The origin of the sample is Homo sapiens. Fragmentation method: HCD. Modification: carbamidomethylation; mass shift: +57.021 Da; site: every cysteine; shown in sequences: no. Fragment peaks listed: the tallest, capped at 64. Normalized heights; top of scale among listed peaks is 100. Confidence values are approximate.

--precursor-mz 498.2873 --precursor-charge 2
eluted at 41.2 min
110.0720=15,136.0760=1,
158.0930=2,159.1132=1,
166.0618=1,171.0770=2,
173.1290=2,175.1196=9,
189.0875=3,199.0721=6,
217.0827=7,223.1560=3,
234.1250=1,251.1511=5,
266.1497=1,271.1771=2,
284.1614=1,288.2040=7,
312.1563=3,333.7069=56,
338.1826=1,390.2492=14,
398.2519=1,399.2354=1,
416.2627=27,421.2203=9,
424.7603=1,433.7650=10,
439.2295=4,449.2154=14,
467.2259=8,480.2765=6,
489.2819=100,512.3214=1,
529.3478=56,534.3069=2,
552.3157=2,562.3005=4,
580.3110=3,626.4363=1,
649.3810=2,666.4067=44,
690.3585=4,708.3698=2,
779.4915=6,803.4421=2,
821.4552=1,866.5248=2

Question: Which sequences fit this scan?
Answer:
  ESIHLQLR: firm

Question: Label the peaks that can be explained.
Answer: 489.2819 -> precursor-H2O++ | 529.3478 -> y_4 | 333.7069 -> y_5++ | 666.4067 -> y_5 | 416.2627 -> y_3 | 110.0720 -> Imm-H | 449.2154 -> b_4-H2O | 390.2492 -> y_6++ | 433.7650 -> y_7++ | 175.1196 -> y_1 | 467.2259 -> b_4 | 217.0827 -> b_2 | 288.2040 -> y_2 | 779.4915 -> y_6 | 199.0721 -> b_2-H2O | 251.1511 -> int(IH) | 562.3005 -> b_5-H2O | 690.3585 -> b_6-H2O | 439.2295 -> a_4 | 580.3110 -> b_5 | 312.1563 -> b_3-H2O | 223.1560 -> int(IH-CO) | 189.0875 -> a_2 | 708.3698 -> b_6 | 158.0930 -> y_1-NH3 | 803.4421 -> b_7-H2O | 271.1771 -> y_2-NH3 | 552.3157 -> a_5 | 649.3810 -> y_5-NH3 | 866.5248 -> y_7 | 399.2354 -> y_3-NH3 | 821.4552 -> b_7 | 512.3214 -> y_4-NH3 | 398.2519 -> y_3-H2O | 424.7603 -> y_7-H2O++ | 338.1826 -> int(SIH)

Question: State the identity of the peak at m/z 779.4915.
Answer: The signal at m/z 779.4915 corresponds to y_6, namely the last 6 residues (IHLQLR), charge 1+.

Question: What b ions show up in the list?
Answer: b2, b4, b5, b6 and b7.